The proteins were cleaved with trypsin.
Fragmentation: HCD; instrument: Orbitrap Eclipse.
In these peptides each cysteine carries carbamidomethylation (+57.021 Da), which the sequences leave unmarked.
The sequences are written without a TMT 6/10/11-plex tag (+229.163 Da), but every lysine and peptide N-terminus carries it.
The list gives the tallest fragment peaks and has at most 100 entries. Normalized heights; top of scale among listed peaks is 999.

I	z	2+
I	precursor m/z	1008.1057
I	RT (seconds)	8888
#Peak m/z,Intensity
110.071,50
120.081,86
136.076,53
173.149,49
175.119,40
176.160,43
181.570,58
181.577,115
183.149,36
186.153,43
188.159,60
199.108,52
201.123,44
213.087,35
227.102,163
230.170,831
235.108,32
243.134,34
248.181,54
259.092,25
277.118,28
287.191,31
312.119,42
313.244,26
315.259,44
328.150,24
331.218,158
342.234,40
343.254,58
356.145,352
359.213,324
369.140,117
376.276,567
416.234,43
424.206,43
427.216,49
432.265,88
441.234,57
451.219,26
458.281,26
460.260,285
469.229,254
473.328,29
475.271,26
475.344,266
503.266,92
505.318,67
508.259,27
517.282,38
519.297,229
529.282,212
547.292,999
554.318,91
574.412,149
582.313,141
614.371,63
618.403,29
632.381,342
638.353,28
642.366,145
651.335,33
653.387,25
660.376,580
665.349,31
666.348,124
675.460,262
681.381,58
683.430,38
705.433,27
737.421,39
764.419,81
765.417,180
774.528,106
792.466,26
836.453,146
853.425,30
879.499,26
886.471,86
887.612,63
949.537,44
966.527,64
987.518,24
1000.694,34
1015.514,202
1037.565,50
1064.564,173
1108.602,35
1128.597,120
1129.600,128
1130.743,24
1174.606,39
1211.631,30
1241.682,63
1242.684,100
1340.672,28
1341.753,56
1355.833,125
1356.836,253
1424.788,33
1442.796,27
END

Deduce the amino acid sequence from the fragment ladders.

In neutral form, the 2+ precursor at m/z 1008.1057 has a mass of 2014.197 Da.

From a start of water plus a proton (19.018), the y ions read from the C-terminal end:
y1 376.276: +357.258 = K(+229.16)
y2 475.344: +99.068 = V
y3 574.412: +99.068 = V
y4 675.460: +101.048 = T
y5 774.528: +99.068 = V
y6 887.612: +113.084 = L/I
y7 1000.694: +113.082 = L/I
y? 1355.833: +355.139 = residues left unassigned
Delta (MH+ - last y): 659.37 = residues left unassigned

Starting from a proton (1.007), the b series reads from the N-terminus:
b1 359.213: +358.206 = E with the terminal +229.16
b2 460.260: +101.047 = T
b3 547.292: +87.032 = S
b4 660.376: +113.084 = L/I
b6 886.471: +226.095 = a gap, perhaps E + P
b7 1015.514: +129.043 = E
b8 1128.597: +113.083 = L/I
b9 1241.682: +113.085 = L/I

These steps get as far as ETSL<226.095>ELLVTVVK, leaving the gaps open. Read L as L or I.

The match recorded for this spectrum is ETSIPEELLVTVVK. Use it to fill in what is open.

226.095 Da is PE, whose residues add up to 226.095.
Whole peptide: calculated 2014.197 Da, measured 2014.197.

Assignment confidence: very high, 99%
Ion assignments: PE-CO internal 199.11, SI internal 201.12, PE internal 227.10, tag ion 230.17, EL internal 243.13, EE internal 259.09, a1 331.22, PEE internal 356.15, b1 359.21, y1 376.28, SIPE internal 427.22, a2 432.27, b2 460.26, IPEE internal 469.23, y2 475.34, a3 519.30, b3-H2O 529.28, b3 547.29, y3 574.41, PEELL internal 582.31, a4 632.38, b4-H2O 642.37, b4 660.38, y4 675.46, PEELLV internal 681.38, y5 774.53, b6 886.47, y6 887.61, a7 987.52, y7 1000.69, b7 1015.51, b8 1128.60, b8 iso1 1129.60, b9 1241.68, y10 1355.83